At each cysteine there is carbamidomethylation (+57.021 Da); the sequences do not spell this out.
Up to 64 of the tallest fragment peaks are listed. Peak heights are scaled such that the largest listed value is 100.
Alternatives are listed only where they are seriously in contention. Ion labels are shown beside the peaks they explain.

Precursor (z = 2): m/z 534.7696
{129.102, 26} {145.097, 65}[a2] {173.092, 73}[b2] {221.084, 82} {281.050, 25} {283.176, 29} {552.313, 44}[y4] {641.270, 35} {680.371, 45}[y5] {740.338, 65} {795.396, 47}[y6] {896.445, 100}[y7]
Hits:
1) TATDQTLYR: 0.99
Calculated monoisotopic mass: 1067.5247 Da; Explained intensity: 59%; Bond coverage: 4 of 8; Precursor neutral mass: 1067.525 Da

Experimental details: The sample: material: biological traces on historical clothing; extract: SDS-PAGE single band, trypsin digest. Proteolytic enzyme: trypsin. Spectra from Orbitrap Astral.